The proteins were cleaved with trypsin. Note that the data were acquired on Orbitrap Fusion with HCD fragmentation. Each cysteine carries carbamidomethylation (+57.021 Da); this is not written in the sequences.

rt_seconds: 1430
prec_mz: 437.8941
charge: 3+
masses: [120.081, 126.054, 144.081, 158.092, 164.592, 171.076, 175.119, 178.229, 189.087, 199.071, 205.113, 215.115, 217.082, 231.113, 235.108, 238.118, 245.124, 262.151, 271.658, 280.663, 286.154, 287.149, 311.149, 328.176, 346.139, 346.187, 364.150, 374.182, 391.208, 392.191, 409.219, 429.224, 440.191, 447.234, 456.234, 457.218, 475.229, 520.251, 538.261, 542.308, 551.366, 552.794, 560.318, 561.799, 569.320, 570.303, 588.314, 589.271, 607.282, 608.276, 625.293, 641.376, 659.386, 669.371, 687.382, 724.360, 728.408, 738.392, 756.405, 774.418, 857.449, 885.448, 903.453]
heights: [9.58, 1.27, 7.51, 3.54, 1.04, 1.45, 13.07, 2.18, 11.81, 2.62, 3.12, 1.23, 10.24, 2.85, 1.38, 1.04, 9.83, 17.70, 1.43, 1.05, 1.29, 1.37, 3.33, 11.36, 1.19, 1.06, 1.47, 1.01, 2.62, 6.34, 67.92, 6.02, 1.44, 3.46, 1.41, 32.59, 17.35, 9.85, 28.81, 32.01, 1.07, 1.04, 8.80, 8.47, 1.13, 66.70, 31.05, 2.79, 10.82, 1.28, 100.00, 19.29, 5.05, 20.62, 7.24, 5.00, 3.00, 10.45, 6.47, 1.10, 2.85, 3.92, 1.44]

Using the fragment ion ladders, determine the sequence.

Precursor neutral mass is 1310.660 Da (m/z 437.8941, charge state 3+).

y ions in order from the C-terminus, measured from water plus a proton (19.018):
y1 175.119: +156.101 = R
y2 262.151: +87.032 = S
y3 409.219: +147.068 = F
y4 538.261: +129.042 = E
y5 625.293: +87.032 = S
y6 724.360: +99.067 = V
From: last y ion; to: whole peptide (MH+); difference: 587.31 = a gap (residues unknown)

Series: b; read from: N-terminus; start: a proton (1.007):
b? 346.187: +345.180 = a gap (residues unknown)
b? 475.229: +129.042 = E
b? 588.314: +113.085 = L/I
b? 687.382: +99.068 = V
b? 774.418: +87.036 = S
b? 903.453: +129.035 = E
Last b ion to whole peptide (MH+, less water): 390.20 = a gap (residues unknown)

These singly charged ions give only part of the sequence: [345.180]ELVSEFSR. L stands for leucine or isoleucine, which have the same mass.

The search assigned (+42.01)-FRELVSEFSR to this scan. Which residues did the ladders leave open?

(+42.01)-FR accounts for the 345.180 gap (calc. 345.180).
Peptide mass: 1310.662 Da (calculated).

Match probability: 0.90
Ions assigned:
* 175.119 = y1
* 262.151 = y2
* 409.219 = y3
* 205.113 = y3^2
* 538.261 = y4
* 625.293 = y5
* 724.360 = y6
* 561.799 = y9^2
* 346.187 = b2
* 475.229 = b3
* 238.118 = b3^2
* 588.314 = b4
* 687.382 = b5
* 774.418 = b6
* 903.453 = b7
* 158.092 = y1-NH3
* 245.124 = y2-NH3
* 391.208 = y3-H2O
* 392.191 = y3-NH3
* 520.251 = y4-H2O
* 607.282 = y5-H2O
* 552.794 = y9-H2O^2
* 328.176 = b2-H2O
* 164.592 = b2-H2O^2
* 457.218 = b3-H2O
* 570.303 = b4-H2O
* 669.371 = b5-H2O
* 756.405 = b6-H2O
* 885.448 = b7-H2O
* 447.234 = a3
* 560.318 = a4
* 659.386 = a5
* 189.087 = internal-SE-CO
* 199.071 = internal-SE-H2O
* 217.082 = internal-SE
* 235.108 = internal-FS
* 346.139 = internal-SEF-H2O
* 364.150 = internal-SEF
* 120.081 = Imm-F